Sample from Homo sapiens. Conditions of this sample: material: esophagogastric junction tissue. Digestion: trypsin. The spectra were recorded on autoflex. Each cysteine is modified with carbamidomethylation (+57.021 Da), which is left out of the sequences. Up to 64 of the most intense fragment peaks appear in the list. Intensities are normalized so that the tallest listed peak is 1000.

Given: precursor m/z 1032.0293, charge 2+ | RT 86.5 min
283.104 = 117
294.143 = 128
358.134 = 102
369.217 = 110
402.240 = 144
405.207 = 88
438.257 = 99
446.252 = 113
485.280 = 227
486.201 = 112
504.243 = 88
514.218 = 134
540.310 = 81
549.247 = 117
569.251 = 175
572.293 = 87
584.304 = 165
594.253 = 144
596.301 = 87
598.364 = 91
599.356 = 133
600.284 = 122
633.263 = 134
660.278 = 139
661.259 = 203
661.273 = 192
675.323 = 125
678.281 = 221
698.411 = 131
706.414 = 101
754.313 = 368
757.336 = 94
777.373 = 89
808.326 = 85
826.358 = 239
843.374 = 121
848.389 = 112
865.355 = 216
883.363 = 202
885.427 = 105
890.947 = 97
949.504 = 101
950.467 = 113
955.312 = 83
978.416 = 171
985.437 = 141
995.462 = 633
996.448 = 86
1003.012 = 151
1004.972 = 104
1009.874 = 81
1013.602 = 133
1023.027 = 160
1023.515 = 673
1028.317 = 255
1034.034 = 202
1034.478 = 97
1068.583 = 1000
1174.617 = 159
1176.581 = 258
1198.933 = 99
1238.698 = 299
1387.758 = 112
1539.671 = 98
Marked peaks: 485.280 [y4], 598.364 [y5], 1068.583 [y9], 1238.698 [y11], 678.281 [b5], 995.462 [b8], 660.278 [b5-H2O], 661.259 [b5-NH3], 808.326 [b6-NH3], 865.355 [b7-NH3], 1023.027 [parent-H2O++], 1023.515 [parent-NH3++]
Shortlist:
1. QLCEFFGIPMEILPNVR [good, 90%]
Mods: only the fixed ones; Theoretical neutral mass: 2062.0380 Da; Intensity explained: 36%; Protein: Glycerol kinase (GK, P32189); Location: 218-234; Organism: Homo sapiens; Measured neutral mass: 2062.044 Da